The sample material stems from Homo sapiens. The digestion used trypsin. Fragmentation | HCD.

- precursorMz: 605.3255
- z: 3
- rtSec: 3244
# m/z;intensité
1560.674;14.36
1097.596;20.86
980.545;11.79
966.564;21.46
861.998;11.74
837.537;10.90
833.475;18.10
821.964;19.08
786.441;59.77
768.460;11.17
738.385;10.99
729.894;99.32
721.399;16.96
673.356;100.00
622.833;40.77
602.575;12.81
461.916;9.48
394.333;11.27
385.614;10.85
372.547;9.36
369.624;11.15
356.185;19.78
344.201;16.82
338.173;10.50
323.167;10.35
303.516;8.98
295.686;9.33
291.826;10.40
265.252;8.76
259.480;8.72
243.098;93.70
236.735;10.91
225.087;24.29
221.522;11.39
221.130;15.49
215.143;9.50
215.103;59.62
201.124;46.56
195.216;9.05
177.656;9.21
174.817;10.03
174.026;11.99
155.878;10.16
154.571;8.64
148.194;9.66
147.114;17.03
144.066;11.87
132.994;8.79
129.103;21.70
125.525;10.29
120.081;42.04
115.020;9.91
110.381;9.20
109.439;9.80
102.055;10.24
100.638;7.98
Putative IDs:
#1 [+42.0106]-EALLTFMEQVHRGIK: confident
Chemical formula: C81H132N22O23S | Calculated mass: 1812.9556 Da | Share of listed intensity explained: 61% | Protein match: Adipocyte enhancer-binding protein 1 (AEBP1, Q8IUX7) | Residues: 895-909 | Taxon: Homo sapiens | Residues the ladder does not order: E8-I14
Assignments:
102.055: imm(E)
120.081: imm(F)
129.103: y1-H2O
144.066: a1
147.114: y1
215.103: a2
225.087: b2-H2O
243.098: b2
338.173: b3-H2O
356.185: b3
622.833: y10²⁺
673.356: y11²⁺
721.399: y12-NH3²⁺
729.894: y12²⁺
786.441: y13²⁺
821.964: y14²⁺
966.564: y8
1097.596: y9